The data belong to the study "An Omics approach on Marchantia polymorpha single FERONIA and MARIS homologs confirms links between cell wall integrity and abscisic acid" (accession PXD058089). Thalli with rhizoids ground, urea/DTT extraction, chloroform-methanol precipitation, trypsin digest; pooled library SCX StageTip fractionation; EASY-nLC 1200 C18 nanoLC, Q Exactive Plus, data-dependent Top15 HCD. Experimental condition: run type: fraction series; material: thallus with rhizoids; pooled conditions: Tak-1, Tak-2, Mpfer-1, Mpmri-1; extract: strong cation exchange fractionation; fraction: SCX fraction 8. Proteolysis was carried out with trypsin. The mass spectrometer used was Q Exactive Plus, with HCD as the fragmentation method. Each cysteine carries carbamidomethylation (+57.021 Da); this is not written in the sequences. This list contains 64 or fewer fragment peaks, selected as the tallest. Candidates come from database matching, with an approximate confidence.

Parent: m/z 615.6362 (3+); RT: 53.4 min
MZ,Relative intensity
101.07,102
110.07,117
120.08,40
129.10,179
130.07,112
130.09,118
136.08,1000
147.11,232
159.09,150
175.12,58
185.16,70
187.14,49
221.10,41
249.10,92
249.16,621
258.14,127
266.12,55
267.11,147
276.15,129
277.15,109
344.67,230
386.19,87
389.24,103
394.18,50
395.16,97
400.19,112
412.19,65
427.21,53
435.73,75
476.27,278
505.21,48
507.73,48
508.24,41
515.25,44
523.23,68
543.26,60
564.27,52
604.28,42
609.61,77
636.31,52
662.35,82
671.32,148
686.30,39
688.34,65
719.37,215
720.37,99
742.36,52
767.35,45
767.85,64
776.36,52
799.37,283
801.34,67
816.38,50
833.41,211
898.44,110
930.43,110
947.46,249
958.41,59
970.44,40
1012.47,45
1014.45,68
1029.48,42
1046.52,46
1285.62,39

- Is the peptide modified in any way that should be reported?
  No reportable modification.

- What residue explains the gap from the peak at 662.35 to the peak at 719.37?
  Observed 57.02, residue mass 57.02, matched to glycine (G).

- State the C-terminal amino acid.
  It is lysine (K).

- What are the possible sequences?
  YIEHQQVNNGWSLEK
Conf.: firm
Other candidates: none in contention

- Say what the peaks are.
  101.07 [imm Q] | 110.07 [imm H] | 129.10 [y1-H2O] | 130.09 [y1-NH3] | 136.08 [imm Y] | 147.11 [y1] | 159.09 [imm W] | 249.10 [EH-H2O internal] | 249.16 [a2] | 258.14 [y2-H2O] | 266.12 [HQ internal] | 267.11 [EH internal] | 276.15 [y2] | 277.15 [b2] | 389.24 [y3] | 394.18 [HQQ internal] | 395.16 [EHQ internal] | 400.19 [b6++] | 476.27 [y4] | 515.25 [y9-NH3++] | 523.23 [EHQQ internal] | 543.26 [b4] | 662.35 [y5] | 671.32 [b5] | 719.37 [y6] | 776.36 [b13-H2O++] | 799.37 [b6] | 833.41 [y7] | 898.44 [b7] | 930.43 [y8-NH3] | 947.46 [y8] | 1046.52 [y9] | 1285.62 [y11-NH3]

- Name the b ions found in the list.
  b2, b4, b5, b6 and b7.

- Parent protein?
  Eukaryotic translation initiation factor 3 subunit K (Mp_5g18860, A0AAF6BJW0), residues 172 to 186 (not unique: other genes encoding it, 1).